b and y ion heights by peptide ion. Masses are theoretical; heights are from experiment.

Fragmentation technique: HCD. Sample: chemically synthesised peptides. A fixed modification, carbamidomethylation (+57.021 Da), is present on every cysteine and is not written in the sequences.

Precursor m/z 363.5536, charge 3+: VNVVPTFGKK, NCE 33
147.113 47 y1+
214.119 100 b2+
275.208 17 y2+
313.187 39 b3+
332.229 36 y3+
339.203 42 y6++
388.737 1 y7++
412.255 5 b4+
479.298 50 y4+
580.345 41 y5+
677.398 98 y6+
776.466 20 y7+

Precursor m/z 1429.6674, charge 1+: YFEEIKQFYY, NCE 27
311.139 18 b2+
440.182 23 b3+
569.224 90 b4+
620.271 5 y4+
682.308 43 b5+
748.366 66 y5+
810.403 16 b6+
861.451 16 y6+
938.462 100 b7+
990.493 5 y7+
1085.530 92 b8+
1119.536 6 y8+
1248.594 44 b9+
1266.604 4 y9+

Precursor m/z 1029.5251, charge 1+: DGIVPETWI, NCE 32
286.140 19 b3+
318.181 5 y2+
385.208 8 b4+
419.229 9 y3+
482.261 4 b5+
645.324 100 y5+
712.351 6 b7+
744.393 8 y6+
898.430 4 b8+